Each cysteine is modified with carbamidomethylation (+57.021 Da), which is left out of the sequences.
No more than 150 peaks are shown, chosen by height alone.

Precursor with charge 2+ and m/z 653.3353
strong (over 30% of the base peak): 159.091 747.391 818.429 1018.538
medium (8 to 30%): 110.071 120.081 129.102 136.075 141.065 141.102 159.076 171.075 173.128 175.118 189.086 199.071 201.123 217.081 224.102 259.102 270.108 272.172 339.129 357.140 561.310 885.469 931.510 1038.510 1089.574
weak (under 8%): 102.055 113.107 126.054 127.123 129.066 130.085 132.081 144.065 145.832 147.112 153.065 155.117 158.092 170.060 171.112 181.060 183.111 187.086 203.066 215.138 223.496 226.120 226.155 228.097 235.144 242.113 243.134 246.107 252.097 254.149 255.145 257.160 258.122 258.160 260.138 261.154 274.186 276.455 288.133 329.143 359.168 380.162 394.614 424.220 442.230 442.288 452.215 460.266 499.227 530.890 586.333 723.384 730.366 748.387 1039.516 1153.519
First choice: ESASIAWTWVR, 99%
Mods: none | Precursor error: +3.6 ppm | Share of listed intensity explained: 61% | Observed mass: 1304.656 Da
Peak labels:
m/z 175.12: y1
m/z 274.19: y2
m/z 460.27: y3
m/z 561.31: y4
m/z 747.39: y5
m/z 818.43: y6
m/z 931.51: y7
m/z 1018.54: y8
m/z 1089.57: y9
m/z 217.08: b2
m/z 158.09: y1-NH3
m/z 257.16: y2-NH3
m/z 730.37: y5-NH3
m/z 199.07: b2-H2O
m/z 270.11: b3-H2O
m/z 357.14: b4-H2O
m/z 102.06: a1
m/z 189.09: a2
m/z 141.07: internal-SA-H2O
m/z 159.08: internal-SA
m/z 173.13: internal-SI-CO
m/z 183.11: internal-SI-H2O
m/z 201.12: internal-SI
m/z 228.10: internal-SAS-H2O
m/z 246.11: internal-SAS
m/z 258.12: internal-AW
m/z 260.14: internal-WT-CO
m/z 288.13: internal-WT
m/z 359.17: internal-AWT
m/z 159.09: immonium W
m/z 748.39: y5 isotope

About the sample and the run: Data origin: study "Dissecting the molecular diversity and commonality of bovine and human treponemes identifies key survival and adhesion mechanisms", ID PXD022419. The sample: material: cell pellet. The digesting enzyme was trypsin. The data come from Q Exactive.